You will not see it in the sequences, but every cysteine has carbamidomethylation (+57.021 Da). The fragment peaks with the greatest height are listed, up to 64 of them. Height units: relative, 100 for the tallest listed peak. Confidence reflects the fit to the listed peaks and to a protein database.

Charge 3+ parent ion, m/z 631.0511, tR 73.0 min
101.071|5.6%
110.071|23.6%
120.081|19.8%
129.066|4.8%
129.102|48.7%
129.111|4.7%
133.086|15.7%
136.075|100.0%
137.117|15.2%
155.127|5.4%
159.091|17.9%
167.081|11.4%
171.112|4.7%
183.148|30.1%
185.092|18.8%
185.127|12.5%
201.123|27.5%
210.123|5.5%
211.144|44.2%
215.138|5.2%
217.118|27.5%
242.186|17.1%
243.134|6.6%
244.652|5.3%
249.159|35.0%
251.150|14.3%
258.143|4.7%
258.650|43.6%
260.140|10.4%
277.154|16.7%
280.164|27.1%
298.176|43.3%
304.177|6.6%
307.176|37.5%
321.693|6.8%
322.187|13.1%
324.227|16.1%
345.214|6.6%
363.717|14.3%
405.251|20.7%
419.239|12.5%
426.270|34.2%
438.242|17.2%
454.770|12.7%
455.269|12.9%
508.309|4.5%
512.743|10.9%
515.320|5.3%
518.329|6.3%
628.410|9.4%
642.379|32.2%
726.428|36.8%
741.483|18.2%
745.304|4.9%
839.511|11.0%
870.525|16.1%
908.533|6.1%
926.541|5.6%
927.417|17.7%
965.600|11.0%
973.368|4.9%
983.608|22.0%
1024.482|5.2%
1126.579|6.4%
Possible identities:
1. HLAPPPLLSPLLPSIKPT, probability 0.99
Modified residues: none
Calculated mass: 1890.1343 Da
Error: -1.5 ppm
From protein: Mediator of DNA damage checkpoint protein 1 (MDC1, Q14676)
Protein positions: 1060-1077
Measured neutral mass: 1890.131 Da
Ions assigned:
101.071|5.6% (unknown)
110.071|23.6% (H immonium)
120.081|19.8% (unknown)
129.066|4.8% (unknown)
129.102|48.7% (unknown)
129.111|4.7% (unknown)
133.086|15.7% (unknown)
136.075|100.0% (unknown)
137.117|15.2% (unknown)
155.127|5.4% (unknown)
159.091|17.9% (unknown)
167.081|11.4% (unknown)
171.112|4.7% (unknown)
183.148|30.1% (unknown)
185.092|18.8% (unknown)
185.127|12.5% (unknown)
201.123|27.5% (unknown)
210.123|5.5% (b4^2)
211.144|44.2% (unknown)
215.138|5.2% (unknown)
217.118|27.5% (y2)
242.186|17.1% (unknown)
243.134|6.6% (unknown)
244.652|5.3% (unknown)
249.159|35.0% (unknown)
251.150|14.3% (b2)
258.143|4.7% (unknown)
258.650|43.6% (b5^2)
260.140|10.4% (unknown)
277.154|16.7% (unknown)
280.164|27.1% (internal LSP-H2O)
298.176|43.3% (internal LSP)
304.177|6.6% (b3-H2O)
307.176|37.5% (b6^2)
321.693|6.8% (y6^2)
322.187|13.1% (b3)
324.227|16.1% (internal PLL)
345.214|6.6% (y3)
363.717|14.3% (b7^2)
405.251|20.7% (internal PPPL)
419.239|12.5% (b4)
426.270|34.2% (internal PSIK)
438.242|17.2% (unknown)
454.770|12.7% (b9-H2O^2)
455.269|12.9% (b9-H2O^2+i)
508.309|4.5% (internal PPLLS)
512.743|10.9% (unknown)
515.320|5.3% (unknown)
518.329|6.3% (internal PPPLL)
628.410|9.4% (unknown)
642.379|32.2% (y6)
726.428|36.8% (b7)
741.483|18.2% (unknown)
745.304|4.9% (unknown)
839.511|11.0% (b8)
870.525|16.1% (unknown)
908.533|6.1% (b9-H2O)
926.541|5.6% (b9)
927.417|17.7% (unknown)
965.600|11.0% (y9)
973.368|4.9% (unknown)
983.608|22.0% (unknown)
1024.482|5.2% (unknown)
1126.579|6.4% (unknown)

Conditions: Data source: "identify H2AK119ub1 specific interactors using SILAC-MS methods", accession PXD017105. Taxonomy: Homo sapiens. Sample details: strain: HEK293T; material: nuclear extract pull-down; extract: mononucleosome pull-down, in-gel digest; bait: H2AK119ub1 mononucleosome and unmodified H2A mononucleosome mixed. For digestion, trypsin was used. Instrument and fragmentation method: Q Exactive, HCD.